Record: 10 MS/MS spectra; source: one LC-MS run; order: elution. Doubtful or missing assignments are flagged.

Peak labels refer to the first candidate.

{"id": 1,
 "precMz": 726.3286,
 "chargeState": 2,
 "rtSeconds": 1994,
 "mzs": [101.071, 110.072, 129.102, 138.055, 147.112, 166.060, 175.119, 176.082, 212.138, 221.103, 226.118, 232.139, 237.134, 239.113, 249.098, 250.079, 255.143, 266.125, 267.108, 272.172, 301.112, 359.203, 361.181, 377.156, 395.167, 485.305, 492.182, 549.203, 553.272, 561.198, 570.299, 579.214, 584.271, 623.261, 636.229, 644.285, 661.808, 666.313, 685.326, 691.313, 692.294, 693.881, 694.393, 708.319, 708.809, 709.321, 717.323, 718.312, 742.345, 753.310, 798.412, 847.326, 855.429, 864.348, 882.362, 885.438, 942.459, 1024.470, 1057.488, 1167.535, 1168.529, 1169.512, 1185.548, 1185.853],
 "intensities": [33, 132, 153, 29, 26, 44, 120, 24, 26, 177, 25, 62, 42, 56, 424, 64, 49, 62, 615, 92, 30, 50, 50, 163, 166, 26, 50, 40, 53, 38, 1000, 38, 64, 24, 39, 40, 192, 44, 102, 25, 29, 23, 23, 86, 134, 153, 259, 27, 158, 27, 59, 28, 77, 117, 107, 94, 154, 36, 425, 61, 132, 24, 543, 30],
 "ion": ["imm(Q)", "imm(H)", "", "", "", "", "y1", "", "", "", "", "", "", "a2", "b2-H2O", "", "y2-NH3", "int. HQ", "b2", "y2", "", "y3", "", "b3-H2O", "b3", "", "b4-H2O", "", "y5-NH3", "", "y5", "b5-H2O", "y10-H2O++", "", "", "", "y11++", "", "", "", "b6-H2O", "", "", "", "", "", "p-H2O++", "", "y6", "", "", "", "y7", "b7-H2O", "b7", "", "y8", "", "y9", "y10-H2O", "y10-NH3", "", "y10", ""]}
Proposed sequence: EHQDSLD[Carbamidomethyl]PNSPR
Reliability: 75%
Other candidates: anything else (prob. 25%)

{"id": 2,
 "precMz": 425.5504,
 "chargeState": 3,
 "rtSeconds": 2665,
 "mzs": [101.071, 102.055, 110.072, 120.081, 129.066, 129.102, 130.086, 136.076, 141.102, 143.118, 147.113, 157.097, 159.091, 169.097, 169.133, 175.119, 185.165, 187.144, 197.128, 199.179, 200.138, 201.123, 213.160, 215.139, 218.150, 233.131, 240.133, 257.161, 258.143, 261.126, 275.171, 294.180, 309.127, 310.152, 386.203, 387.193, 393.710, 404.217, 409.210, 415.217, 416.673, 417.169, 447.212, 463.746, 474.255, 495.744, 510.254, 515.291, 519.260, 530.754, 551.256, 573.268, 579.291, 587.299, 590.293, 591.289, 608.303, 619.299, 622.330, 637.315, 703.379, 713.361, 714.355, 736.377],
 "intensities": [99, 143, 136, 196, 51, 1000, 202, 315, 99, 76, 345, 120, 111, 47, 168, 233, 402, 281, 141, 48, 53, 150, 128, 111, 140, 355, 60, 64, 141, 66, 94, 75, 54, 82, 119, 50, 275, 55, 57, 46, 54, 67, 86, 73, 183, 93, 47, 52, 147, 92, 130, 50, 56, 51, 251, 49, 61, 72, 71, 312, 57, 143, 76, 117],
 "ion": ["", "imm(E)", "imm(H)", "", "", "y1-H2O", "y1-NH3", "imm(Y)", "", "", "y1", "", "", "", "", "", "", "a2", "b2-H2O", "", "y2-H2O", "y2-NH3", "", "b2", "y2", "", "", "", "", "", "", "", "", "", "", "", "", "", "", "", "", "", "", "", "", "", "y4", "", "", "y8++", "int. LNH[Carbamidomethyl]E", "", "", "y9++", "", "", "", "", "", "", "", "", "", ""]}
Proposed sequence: TLNH[Carbamidomethyl]EIYEAK
Reliability: 35%
Other candidates: TLNHEIYE[Carbamidomethyl]AK (prob. 25%); TLNHE[Carbamidomethyl]IYEAK (prob. 5%); anything else (prob. 35%)
Too few site-determining ions to place the modification firmly.

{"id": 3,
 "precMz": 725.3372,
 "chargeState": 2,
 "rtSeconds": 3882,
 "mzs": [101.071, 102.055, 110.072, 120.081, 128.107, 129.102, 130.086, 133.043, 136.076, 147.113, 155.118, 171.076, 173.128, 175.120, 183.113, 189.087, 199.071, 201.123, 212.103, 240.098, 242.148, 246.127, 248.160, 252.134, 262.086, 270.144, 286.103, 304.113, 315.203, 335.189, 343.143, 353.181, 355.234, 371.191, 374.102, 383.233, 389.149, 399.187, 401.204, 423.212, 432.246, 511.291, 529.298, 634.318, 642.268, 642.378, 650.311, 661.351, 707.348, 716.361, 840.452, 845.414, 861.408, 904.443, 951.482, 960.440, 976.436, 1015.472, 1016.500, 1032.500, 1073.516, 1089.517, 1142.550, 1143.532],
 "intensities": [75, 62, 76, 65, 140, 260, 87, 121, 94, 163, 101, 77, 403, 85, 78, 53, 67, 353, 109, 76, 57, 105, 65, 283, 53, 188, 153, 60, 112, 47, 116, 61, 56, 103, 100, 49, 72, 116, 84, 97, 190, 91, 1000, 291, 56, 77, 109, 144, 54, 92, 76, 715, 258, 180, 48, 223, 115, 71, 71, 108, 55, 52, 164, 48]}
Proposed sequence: no confident match

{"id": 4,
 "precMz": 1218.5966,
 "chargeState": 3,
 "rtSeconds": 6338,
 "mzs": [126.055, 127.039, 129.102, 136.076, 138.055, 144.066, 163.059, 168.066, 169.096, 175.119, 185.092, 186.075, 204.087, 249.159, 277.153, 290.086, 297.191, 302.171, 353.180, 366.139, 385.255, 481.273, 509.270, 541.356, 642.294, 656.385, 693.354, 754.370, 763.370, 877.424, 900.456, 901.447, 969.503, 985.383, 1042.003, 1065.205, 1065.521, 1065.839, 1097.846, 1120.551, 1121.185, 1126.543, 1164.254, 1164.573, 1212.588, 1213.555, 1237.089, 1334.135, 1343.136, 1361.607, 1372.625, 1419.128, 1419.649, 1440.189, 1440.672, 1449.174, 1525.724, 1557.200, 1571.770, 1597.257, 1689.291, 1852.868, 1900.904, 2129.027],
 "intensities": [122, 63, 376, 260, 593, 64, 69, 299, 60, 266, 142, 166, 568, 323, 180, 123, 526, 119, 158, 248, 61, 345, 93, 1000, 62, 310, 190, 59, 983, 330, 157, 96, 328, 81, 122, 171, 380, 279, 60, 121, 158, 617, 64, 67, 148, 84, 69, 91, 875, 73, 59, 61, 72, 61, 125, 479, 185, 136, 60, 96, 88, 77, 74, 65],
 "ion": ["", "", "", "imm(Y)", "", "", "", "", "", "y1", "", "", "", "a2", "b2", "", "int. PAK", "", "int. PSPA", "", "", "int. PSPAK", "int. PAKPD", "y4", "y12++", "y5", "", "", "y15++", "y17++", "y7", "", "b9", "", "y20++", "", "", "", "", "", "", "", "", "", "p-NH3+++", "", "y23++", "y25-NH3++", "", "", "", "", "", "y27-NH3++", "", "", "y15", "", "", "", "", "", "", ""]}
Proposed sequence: YLPSPAKPDPNLYNTLDLN[Deamidated]GGKGGPGDEDDPLRR at M+1
Reliability: 90%
Other candidates: none close
Organism: Mus musculus

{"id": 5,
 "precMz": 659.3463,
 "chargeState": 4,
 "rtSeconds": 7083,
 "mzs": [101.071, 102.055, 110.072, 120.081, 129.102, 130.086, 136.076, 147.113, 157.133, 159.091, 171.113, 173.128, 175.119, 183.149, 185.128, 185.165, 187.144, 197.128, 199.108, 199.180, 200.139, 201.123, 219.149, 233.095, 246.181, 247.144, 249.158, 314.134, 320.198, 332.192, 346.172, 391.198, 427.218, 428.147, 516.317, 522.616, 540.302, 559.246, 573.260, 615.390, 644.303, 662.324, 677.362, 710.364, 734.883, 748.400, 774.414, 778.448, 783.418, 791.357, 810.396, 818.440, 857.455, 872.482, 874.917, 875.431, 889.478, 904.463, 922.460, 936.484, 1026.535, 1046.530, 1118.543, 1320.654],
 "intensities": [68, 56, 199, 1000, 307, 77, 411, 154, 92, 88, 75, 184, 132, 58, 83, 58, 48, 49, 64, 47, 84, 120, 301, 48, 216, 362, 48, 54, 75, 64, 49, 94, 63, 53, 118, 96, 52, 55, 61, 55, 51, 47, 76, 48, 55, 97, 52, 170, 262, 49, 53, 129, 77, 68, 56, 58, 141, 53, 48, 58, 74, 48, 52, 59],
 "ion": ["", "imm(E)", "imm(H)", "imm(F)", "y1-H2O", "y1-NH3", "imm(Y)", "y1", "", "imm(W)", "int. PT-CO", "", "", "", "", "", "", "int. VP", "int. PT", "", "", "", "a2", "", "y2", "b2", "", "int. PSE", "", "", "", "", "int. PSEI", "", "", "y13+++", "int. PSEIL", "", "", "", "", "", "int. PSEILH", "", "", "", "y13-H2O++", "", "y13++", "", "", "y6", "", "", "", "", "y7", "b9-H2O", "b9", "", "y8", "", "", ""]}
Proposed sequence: VFVPTGYSAFPSEILHAPEKW[Dioxidation]VK
Reliability: 35%
Other candidates: anything else (prob. 65%)

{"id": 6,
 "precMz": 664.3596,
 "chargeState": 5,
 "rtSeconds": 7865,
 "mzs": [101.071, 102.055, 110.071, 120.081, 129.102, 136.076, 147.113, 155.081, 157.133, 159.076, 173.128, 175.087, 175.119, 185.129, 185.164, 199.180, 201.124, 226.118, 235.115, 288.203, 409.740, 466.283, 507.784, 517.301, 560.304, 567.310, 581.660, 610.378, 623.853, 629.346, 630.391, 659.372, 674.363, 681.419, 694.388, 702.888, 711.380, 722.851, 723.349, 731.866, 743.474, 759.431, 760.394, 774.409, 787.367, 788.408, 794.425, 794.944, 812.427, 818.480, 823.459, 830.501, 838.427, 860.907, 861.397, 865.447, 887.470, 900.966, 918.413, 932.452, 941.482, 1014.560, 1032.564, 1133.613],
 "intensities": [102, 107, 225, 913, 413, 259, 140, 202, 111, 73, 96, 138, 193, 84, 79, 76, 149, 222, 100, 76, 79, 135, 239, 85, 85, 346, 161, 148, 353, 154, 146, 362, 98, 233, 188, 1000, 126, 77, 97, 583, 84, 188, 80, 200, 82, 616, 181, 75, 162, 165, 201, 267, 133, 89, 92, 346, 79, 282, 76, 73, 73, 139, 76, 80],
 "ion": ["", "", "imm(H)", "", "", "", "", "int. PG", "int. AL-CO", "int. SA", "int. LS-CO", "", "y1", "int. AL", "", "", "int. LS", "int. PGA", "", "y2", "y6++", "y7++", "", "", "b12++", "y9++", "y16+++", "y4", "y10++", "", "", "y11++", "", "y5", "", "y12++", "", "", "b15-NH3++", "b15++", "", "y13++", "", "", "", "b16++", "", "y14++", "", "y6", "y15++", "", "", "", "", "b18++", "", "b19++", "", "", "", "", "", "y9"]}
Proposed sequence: KVADALANAAGHLDDLPGALSALSDLHAH[Carbamidomethyl]KLR
Reliability: 45%
Other candidates: KVADALANAAGHLDDLPGALSALSDLHAHK[Carbamidomethyl]LR (prob. 30%); anything else (prob. 25%)
Too few site-determining ions to place the modification firmly.

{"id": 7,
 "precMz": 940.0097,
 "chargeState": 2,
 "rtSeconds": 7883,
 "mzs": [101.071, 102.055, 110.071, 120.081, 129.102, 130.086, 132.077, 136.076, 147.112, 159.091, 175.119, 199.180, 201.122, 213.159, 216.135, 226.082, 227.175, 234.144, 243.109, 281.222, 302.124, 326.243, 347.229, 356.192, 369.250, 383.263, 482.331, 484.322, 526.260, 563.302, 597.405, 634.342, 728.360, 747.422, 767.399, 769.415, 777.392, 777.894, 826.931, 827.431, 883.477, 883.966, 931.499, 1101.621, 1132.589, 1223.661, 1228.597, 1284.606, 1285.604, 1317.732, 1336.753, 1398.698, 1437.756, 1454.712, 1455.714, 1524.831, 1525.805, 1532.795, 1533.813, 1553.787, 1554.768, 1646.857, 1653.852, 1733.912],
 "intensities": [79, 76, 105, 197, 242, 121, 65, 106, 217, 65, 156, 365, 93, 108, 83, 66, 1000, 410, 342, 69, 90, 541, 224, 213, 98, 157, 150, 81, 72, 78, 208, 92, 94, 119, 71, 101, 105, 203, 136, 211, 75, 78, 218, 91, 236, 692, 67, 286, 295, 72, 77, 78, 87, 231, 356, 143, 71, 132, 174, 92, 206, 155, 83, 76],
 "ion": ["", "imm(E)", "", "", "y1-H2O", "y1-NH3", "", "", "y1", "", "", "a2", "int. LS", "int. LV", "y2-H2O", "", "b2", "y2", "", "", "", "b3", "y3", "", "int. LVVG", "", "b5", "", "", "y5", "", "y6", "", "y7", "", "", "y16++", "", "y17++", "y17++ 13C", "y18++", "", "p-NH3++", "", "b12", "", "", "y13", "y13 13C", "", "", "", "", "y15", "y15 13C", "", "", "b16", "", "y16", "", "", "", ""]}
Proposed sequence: ILVVGIGNSAADIASELSK and a sodium ion in place of a proton (+21.982 Da), position not fixed by the fragments
Reliability: 90%
Other candidates: none close
Organism: Mus musculus

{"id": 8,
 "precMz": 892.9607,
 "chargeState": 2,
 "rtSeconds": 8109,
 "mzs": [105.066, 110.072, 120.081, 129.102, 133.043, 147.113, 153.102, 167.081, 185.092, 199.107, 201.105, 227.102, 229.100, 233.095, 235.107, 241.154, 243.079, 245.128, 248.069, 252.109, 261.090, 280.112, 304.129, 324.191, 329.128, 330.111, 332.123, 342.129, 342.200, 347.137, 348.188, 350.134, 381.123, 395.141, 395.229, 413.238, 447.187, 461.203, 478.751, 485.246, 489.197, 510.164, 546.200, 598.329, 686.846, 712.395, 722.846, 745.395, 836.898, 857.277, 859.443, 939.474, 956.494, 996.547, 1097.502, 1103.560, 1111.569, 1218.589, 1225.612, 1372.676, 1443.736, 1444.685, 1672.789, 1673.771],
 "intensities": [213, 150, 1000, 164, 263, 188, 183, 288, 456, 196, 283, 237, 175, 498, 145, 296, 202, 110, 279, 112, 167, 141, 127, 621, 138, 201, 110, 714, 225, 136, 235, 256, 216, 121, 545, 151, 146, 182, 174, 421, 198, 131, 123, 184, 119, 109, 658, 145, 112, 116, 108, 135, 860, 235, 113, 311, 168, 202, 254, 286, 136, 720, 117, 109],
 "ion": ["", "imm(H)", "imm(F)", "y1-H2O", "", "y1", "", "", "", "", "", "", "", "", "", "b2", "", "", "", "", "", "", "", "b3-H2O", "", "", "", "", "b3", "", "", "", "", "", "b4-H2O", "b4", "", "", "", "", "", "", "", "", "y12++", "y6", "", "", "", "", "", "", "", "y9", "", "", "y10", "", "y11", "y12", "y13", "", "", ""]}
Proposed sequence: [Formyl]-VITAFNDGLNHLDSLK
Reliability: 85%
Other candidates: anything else (prob. 15%)

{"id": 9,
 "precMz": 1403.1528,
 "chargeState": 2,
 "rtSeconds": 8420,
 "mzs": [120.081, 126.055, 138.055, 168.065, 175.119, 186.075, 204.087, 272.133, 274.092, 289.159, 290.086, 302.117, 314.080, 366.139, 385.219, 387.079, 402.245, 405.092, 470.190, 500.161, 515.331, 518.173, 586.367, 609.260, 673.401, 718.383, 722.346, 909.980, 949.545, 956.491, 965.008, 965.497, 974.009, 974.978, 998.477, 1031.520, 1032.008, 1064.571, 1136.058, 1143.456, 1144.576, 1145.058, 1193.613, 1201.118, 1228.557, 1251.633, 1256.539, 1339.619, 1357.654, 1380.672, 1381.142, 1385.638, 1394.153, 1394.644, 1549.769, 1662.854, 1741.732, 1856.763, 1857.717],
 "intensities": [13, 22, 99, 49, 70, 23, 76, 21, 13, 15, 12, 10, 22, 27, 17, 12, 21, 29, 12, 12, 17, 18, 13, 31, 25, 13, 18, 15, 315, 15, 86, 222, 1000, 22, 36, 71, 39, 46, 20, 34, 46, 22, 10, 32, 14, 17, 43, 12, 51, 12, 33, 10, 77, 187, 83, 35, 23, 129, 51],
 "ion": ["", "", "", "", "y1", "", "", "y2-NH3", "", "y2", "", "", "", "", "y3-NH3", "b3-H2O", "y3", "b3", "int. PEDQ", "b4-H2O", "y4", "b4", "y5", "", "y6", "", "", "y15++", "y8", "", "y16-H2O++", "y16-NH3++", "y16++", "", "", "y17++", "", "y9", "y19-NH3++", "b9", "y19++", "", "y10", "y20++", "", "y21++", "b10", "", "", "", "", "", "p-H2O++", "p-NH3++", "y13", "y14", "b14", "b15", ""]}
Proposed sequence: C[Pyro-carbamidomethyl]C[Carbamidomethyl]TLPEDQRLPC[Carbamidomethyl]VEDYLSAILNR
Reliability: 90%
Other candidates: none close
Organism: Mus musculus

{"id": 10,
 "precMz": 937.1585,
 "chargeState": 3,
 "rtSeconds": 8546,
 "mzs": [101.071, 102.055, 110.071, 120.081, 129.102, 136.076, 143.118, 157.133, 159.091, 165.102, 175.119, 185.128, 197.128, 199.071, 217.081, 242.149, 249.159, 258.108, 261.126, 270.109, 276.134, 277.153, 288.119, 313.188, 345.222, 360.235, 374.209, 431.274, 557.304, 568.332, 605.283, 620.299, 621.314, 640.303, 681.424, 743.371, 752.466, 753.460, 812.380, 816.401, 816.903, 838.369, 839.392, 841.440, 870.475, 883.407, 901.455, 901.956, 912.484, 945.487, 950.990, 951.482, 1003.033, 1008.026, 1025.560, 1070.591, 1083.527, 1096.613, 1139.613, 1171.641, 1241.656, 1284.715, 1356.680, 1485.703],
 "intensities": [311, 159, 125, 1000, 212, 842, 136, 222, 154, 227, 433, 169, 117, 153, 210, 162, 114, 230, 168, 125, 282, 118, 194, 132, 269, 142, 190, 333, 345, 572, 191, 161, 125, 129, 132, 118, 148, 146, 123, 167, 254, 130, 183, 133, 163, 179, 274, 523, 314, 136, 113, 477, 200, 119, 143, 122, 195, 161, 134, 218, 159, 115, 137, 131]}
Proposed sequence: none found

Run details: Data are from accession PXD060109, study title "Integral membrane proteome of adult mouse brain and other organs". Organism(s): Mus musculus. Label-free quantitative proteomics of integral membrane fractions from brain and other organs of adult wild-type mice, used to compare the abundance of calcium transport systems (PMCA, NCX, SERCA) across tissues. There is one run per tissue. Recorded for this sample: genotype: wild type; material: lung; extract: integral membrane fraction (carbonate-extracted); time: adult. Enzymatic digestion was performed using trypsin.